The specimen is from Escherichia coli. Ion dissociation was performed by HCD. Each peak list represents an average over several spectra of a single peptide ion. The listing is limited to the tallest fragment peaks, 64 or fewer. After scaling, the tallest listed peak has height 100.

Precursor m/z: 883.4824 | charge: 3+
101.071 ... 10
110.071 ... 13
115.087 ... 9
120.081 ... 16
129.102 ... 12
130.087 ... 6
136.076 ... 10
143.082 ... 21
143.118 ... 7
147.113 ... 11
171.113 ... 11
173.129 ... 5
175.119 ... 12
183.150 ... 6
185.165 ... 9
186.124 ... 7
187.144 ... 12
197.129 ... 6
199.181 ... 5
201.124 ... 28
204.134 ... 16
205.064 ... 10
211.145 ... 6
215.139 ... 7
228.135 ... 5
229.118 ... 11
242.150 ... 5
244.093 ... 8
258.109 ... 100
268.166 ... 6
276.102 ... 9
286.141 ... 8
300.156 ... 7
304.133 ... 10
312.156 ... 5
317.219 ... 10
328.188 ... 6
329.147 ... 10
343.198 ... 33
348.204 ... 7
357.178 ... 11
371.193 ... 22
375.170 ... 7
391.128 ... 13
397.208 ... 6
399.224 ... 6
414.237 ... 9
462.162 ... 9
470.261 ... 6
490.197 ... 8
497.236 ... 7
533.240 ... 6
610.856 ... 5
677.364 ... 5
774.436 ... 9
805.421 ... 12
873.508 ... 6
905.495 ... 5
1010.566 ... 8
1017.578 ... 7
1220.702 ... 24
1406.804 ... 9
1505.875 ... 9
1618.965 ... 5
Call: AADIVSDAGMVIVSVPIHVTEQVIGK
Conf.: more likely than not, 70%
Next best: AADIVADAGM(ox)VIVSVPIHVTEQVIGK (less likely, 25%)
Peak labels (first sequence):
ion	m/z
b3	258.109
a4	343.198
int. VT	201.124
y11	1220.702
b4	371.193
b2	143.082
y2	204.134
immonium H	110.071
y1-H2O	129.102
int. DI	229.118
int. IG	171.113
y1	147.113
int. EQV	357.178
y3	317.219
immonium Q	101.071
y13	1406.804
y7	774.436
a2	115.087
y14	1505.875
int. DAG	244.093
y9	1010.566
int. ADI	300.156
int. IG-CO	143.118
y2-H2O	186.124
int. PIH	348.204
int. PI-CO	183.150
b5	470.261
int. VP	197.129
int. PI	211.145
y1-NH3	130.087
int. ADIV	399.224
y8	873.508
int. DIV	328.188
int. PIHVTE	677.364
y15	1618.965
int. VT-CO	173.129
int. QV	228.135
y11^2	610.856